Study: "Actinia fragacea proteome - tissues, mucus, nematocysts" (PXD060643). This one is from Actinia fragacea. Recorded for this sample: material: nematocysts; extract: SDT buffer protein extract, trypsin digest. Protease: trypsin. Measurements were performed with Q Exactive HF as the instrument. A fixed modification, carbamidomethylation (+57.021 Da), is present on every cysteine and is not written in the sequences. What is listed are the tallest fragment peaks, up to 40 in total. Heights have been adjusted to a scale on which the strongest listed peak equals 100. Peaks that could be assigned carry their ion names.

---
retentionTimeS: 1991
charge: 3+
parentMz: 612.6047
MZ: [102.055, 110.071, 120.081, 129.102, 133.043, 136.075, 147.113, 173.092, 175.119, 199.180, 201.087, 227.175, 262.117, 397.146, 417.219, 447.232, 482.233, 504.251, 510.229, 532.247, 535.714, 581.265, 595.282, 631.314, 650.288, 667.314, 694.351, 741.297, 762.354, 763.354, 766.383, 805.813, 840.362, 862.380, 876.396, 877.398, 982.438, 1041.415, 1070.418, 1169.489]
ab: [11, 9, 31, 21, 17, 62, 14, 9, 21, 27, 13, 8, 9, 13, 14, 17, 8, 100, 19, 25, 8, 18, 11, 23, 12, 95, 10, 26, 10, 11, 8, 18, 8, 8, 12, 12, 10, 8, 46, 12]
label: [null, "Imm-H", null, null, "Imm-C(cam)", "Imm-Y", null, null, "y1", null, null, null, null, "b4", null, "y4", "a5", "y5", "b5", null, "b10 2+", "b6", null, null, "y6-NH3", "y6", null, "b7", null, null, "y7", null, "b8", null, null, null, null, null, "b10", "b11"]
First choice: SGDHIACVDDVYGGTNR - 0.99
Calculated mass: 1834.7904 Da | Error: +1.0 ppm | Share of listed intensity explained: 61% | Bond coverage: 10 of 16 | Precursor neutral mass: 1834.792 Da
Probable second peptide in the scan: EAFNMVDQNR, charge 2, m/z 612.28; its peaks: b2 201.087, y3 417.219, y4 532.247, y5 631.314, y6 762.354, y7 876.396